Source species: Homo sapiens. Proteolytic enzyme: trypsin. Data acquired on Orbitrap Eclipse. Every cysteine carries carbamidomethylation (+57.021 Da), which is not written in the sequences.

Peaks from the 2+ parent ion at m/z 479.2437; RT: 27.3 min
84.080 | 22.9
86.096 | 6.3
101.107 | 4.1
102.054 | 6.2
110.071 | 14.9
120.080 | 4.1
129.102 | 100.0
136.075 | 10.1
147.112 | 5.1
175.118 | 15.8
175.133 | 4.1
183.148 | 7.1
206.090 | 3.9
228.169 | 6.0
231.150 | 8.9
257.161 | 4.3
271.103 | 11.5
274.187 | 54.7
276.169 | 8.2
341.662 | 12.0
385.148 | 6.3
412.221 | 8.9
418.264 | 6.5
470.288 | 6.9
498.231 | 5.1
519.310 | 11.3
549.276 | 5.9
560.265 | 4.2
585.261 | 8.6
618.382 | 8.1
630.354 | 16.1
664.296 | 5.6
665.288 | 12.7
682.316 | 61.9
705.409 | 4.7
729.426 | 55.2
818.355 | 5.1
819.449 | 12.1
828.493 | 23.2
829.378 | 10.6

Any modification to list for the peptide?
None.

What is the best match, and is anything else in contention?
KFPSINHD (0.99)

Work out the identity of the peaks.
271.10 -> y2 +HD; 385.15 -> y3 +N; 498.23 -> y4 +I; 585.26 -> y5 +S; 682.32 -> y6 +P; 341.66 -> y6²⁺; 829.38 -> y7 +F; 276.17 -> b2 +KF; 664.30 -> y6-H2O; 665.29 -> y6-NH3; 101.11 -> a1; 412.22 -> internal PSIN; 549.28 -> internal PSINH; 84.08 -> imm(K-NH3); 86.10 -> imm(L/I); 110.07 -> imm(H); 120.08 -> imm(F)

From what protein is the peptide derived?
CTP synthase 1 (CTPS1, P17812), residues 584 to 591.

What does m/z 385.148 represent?
m/z 385.148 corresponds to y3, i.e. the last 3 residues (NHD), charge 1+.

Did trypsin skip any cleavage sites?
Cleavage was missed after K1, for a total of 1.

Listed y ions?
y2, y3, y4, y5, y6 and y7.